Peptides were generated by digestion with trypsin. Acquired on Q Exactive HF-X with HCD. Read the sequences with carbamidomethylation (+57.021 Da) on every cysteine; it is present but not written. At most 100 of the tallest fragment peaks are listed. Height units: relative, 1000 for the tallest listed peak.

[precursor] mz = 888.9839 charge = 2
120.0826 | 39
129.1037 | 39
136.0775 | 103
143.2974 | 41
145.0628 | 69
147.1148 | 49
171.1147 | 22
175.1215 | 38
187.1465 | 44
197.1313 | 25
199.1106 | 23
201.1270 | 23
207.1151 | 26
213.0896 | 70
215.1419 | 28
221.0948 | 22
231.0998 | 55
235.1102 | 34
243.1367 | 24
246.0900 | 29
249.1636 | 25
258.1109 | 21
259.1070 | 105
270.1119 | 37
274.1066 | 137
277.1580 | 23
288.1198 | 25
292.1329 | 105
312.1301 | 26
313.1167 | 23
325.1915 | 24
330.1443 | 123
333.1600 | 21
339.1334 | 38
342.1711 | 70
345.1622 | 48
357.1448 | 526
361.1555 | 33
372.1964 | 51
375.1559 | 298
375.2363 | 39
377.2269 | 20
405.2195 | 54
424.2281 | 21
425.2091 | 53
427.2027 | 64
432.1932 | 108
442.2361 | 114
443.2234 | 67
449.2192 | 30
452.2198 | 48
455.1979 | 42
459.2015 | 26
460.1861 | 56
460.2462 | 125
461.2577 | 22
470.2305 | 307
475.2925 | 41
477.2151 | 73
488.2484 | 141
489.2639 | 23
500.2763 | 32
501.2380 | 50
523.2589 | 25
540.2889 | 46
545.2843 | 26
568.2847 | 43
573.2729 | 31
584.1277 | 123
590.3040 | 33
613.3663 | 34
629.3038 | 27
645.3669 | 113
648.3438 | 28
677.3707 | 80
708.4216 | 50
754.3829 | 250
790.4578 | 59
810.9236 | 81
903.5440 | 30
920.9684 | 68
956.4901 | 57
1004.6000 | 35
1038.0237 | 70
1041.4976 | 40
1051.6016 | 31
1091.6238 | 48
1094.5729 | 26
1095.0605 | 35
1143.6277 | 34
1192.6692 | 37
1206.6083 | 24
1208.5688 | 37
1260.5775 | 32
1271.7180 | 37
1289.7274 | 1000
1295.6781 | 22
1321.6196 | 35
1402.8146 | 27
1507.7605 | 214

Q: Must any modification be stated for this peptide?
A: Affirmative: oxidation on W12.

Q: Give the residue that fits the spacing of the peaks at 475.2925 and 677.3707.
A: The match is tryptophan (W) with oxidation: gap 202.0782, residue mass 202.0742.

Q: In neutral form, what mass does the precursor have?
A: 1775.953 Da, the result of (m/z minus 1.00728) times 2.

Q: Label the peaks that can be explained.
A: y1-H2O+ at 129.10; b2+ at 145.06; y1+ at 147.11; int PT-CO at 171.11; int TI-CO at 187.15; int TI-H2O at 197.13; int PT at 199.11; int ET-H2O at 213.09; int TI at 215.14; int ET at 231.10; b3+ at 274.11; b4-H2O+ at 357.14; b4+ at 375.16; int W[Oxidation]TAG at 432.19; b5-H2O+ at 470.23; y5+ at 475.29; int PTSTL at 500.28; int PTSTLI at 613.37; y12++ at 645.37; y6+ at 677.37; y7+ at 790.46; y8+ at 903.54; y9+ at 1004.60; y10+ at 1091.62; y11+ at 1192.67; y12-H2O+ at 1271.72; y12+ at 1289.73; y13+ at 1402.81

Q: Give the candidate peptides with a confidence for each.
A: SGETIPTSTLIW[Oxidation]TAGVK
Certainty: fairly high

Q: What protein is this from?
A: NADH:ubiquinone reductase (non-electrogenic) (RAK27_12665, A0AAW9KBH1, Carnobacterium maltaromaticum), residues 249 to 265.

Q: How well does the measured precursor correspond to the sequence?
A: Against the calculated m/z of 888.9725, the error is +12.8 ppm.